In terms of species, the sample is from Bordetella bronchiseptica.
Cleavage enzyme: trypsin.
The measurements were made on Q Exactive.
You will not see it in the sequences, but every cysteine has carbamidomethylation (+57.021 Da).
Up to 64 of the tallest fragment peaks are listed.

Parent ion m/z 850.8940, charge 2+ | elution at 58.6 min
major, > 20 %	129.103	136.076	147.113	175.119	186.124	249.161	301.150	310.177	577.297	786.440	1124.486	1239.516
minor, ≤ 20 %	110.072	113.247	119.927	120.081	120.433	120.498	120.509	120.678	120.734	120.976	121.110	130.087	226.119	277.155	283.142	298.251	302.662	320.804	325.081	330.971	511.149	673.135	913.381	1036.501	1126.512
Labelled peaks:
| m/z | ion |
|---|---|
| 147.113 | y1+ +K |
| 310.177 | y2+ +Y |
| 913.381 | y8+ |
| 1124.486 | y10+ +PN |
| 1239.516 | y11+ +D |
| 277.155 | b2+ +YL |
| 577.297 | b5+ +GKD |
| 129.103 | y1-H2O+ |
| 130.087 | y1-NH3+ |
| 249.161 | a2+ |
| 186.124 | internal GK |
| 301.150 | internal GKD |
| 136.076 | imm Y |
Leading candidate: YLGKDPNSANTDDYK
Confidence: highly likely
Modifications: none; Elemental formula: C73H109N19O28; Bond coverage: 6 of 14; Source protein: Putrescine-binding periplasmic protein (L490_3270, A0ABR4RJ87); Order not fixed by the main ion series: Y1-L2, G3-K4, P6-N7, S8-D13